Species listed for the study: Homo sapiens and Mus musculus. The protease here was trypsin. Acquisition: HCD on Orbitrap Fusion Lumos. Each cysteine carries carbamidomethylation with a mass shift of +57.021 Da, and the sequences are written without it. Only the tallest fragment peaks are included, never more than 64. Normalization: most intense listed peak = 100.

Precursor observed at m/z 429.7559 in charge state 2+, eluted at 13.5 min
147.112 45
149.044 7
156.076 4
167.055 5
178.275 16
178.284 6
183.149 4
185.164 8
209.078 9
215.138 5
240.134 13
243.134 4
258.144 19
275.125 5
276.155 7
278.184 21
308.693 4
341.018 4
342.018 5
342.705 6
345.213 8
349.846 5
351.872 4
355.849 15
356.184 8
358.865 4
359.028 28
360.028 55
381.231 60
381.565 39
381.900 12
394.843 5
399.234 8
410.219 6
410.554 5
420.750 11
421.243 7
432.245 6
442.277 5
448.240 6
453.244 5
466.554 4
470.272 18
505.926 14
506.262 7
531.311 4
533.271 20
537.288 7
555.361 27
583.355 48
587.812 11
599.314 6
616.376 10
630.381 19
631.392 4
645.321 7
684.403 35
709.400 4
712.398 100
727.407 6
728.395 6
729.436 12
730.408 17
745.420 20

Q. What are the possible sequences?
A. LERALEK
Probability correct: 0.95
Runners-up: none close

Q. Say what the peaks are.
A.
147.112 y(1)
276.155 y(2)
616.376 y(5)
308.693 y(5)++
745.420 y(6)
243.134 b(2)
399.234 b(3)
470.272 b(4)
583.355 b(5)
712.398 b(6)
258.144 y(2)-H2O
727.407 y(6)-H2O
728.395 y(6)-NH3
453.244 b(4)-NH3
215.138 a(2)
442.277 a(4)
555.361 a(5)
684.403 a(6)
420.750 precursor-H2O++
421.243 precursor-NH3++
Another precursor seems to contribute: KVVVSPTK, charge 2, m/z 429.28; its peaks: y(3) 345.213, y(4) 432.245, y(5) 531.311, y(6) 630.381